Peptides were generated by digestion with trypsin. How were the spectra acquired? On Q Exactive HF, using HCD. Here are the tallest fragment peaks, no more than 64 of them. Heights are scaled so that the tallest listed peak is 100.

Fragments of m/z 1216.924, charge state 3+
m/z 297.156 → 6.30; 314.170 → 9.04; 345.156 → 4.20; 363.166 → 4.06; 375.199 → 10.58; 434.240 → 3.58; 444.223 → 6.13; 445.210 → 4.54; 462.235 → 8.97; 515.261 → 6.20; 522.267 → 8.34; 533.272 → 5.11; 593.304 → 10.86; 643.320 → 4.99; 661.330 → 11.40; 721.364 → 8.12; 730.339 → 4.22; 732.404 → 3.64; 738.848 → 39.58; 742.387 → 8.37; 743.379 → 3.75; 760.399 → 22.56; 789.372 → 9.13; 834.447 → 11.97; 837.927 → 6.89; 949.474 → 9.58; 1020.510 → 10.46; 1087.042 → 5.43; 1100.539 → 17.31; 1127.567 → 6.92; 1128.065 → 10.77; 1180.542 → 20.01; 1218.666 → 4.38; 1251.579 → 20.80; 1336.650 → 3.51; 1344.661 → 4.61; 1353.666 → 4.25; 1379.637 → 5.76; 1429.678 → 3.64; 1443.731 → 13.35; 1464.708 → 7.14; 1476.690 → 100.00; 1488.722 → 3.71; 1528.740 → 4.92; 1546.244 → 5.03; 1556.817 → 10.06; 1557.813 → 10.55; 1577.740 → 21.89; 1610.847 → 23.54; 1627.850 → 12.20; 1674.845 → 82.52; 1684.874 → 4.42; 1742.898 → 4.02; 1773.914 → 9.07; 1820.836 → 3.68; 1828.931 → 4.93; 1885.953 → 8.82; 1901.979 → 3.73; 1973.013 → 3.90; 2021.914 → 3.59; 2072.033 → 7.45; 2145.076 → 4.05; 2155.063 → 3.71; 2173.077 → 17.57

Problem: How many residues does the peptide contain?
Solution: Length: 34 residues.

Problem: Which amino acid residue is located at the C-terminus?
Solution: That is arginine (R).

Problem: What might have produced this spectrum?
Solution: LAEMLDAAERPFVLAGGSGWTPQAC[+57.0215]ADLQAFAER [high]

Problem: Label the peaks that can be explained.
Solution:
* 297.16 = y5++
* 314.17 = b3+
* 345.16 = int. GWT
* 375.20 = y3+
* 445.21 = b4+
* 522.27 = y4+
* 593.30 = y5+
* 721.36 = y6+
* 730.34 = y13-NH3++
* 738.85 = y13++
* 789.37 = y14++
* 834.45 = y7+
* 949.47 = y8+
* 1020.51 = y9+
* 1087.04 = b21++
* 1100.54 = b10+
* 1180.54 = y10+
* 1251.58 = y11+
* 1344.66 = b12+
* 1379.64 = y12+
* 1443.73 = b13+
* 1464.71 = b28++
* 1476.69 = y13+
* 1488.72 = y28++
* 1528.74 = b29++
* 1546.24 = y29++
* 1556.82 = b14+
* 1557.81 = b14+ 13C
* 1577.74 = y14+
* 1627.85 = b15+
* 1684.87 = b16+
* 1820.84 = y16+
* 1828.93 = b18+
* 1885.95 = b19+
* 2021.91 = y19+
* 2072.03 = b20+
* 2145.08 = a21+
* 2155.06 = b21-H2O+
* 2173.08 = b21+